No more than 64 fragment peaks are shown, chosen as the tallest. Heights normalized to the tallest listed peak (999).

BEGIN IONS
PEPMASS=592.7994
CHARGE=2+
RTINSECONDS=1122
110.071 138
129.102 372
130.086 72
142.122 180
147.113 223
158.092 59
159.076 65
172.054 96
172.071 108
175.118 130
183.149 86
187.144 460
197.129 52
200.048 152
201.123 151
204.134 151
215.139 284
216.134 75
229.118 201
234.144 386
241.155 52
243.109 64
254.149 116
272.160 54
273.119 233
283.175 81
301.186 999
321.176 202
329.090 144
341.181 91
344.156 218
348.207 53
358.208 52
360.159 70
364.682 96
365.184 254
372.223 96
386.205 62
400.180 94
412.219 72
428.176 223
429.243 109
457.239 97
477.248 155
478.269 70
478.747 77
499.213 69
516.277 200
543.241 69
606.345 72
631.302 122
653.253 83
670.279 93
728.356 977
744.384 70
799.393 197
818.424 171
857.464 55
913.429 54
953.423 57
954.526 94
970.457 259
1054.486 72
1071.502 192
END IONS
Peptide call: ITGNAPDSGAPGK (confidence 99%)
PTMs: none | Theoretical neutral mass: 1183.5833 Da | Intensity explained: 64% | Cleavages seen: 12 of 12 | Protein match: Brefeldin A-inhibited guanine nucleotide-exchange protein 2 (ARFGEF2, Q9Y6D5) | Position in protein: 100-112 | Organism: Homo sapiens
Marked peaks: 129.102 (y1-H2O), 130.086 (y1-NH3), 147.113 (y1), 159.076 (internal TG), 172.071 (internal GN), 187.144 (a2), 197.129 (b2-H2O), 204.134 (y2), 215.139 (b2), 243.109 (internal GNA), 254.149 (b3-H2O), 272.160 (b3), 273.119 (internal TGN), 283.175 (y3-H2O), 301.186 (y3), 344.156 (internal TGNA), 358.208 (a4), 364.682 (y8++), 372.223 (y4), 386.205 (b4), 412.219 (y5-NH3), 428.176 (internal PDSGA), 429.243 (y5), 457.239 (b5), 516.277 (y6), 631.302 (y7), 728.356 (y8), 799.393 (y9), 913.429 (y10), 953.423 (y11-NH3), 970.457 (y11), 1054.486 (y12-NH3), 1071.502 (y12)

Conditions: The sample was prepared from Homo sapiens. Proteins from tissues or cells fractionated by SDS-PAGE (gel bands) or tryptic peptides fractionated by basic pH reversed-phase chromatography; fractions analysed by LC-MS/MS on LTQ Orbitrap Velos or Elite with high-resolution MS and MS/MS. Conditions of this sample: clinical group: histologically normal; time: adult; material: B cells; extract: basic reversed-phase peptide fractionation; method: basic reversed-phase fractionation, LTQ Orbitrap Elite; fraction: 17. Spectra were acquired by HCD fragmentation.